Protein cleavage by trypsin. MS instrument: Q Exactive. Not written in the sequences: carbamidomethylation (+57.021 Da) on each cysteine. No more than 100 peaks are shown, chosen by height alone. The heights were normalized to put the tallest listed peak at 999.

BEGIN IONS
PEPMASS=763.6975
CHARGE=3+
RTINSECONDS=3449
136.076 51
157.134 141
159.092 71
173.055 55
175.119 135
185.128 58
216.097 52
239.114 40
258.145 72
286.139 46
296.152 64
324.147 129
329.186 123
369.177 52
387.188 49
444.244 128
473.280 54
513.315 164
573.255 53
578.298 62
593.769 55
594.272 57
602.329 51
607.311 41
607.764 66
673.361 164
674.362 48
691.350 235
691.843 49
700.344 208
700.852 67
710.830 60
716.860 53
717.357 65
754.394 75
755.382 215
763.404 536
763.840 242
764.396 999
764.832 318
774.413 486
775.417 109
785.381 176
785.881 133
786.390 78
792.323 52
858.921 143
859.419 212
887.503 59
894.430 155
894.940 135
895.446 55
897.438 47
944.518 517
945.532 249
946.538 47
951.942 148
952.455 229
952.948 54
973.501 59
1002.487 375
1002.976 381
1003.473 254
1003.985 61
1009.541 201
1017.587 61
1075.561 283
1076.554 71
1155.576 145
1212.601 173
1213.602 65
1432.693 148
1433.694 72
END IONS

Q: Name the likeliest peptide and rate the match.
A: {"DGLTDAFHGYHMGITAENIAR": "99%"}

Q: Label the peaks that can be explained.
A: 136.076 (immonium Y) | 157.134 (internal IA-CO) | 173.055 (b2) | 175.119 (y1) | 185.128 (internal IA) | 258.145 (a3) | 286.139 (b3) | 369.177 (b4-H2O) | 387.188 (b4) | 444.244 (y8++) | 473.280 (y4) | 573.255 (b6) | 602.329 (y5) | 607.764 (b11++) | 673.361 (y6) | 674.362 (y6 isotope) | 716.860 (y13++) | 717.357 (y13++ isotope) | 774.413 (y7) | 775.417 (y7 isotope) | 785.381 (y14++) | 785.881 (y14++ isotope) | 858.921 (y15++) | 859.419 (y15++ isotope) | 887.503 (y8) | 894.430 (y16++) | 894.940 (y16++ isotope) | 895.446 (y16++ 2nd isotope) | 944.518 (y9) | 951.942 (y17++) | 1002.487 (y18++) | 1075.561 (y10) | 1212.601 (y11) | 1213.602 (y11 isotope) | 1432.693 (y13) | 1433.694 (y13 isotope)

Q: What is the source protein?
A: Beta-ketothiolase (phbA-1, Q57BB0), residues 148 to 168.

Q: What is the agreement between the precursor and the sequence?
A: Computed m/z 763.6954, giving +2.7 ppm error.

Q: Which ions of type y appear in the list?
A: y1, y4, y5, y6, y7, y8, y9, y10, y11, y13, y14, y15, y16, y17 and y18.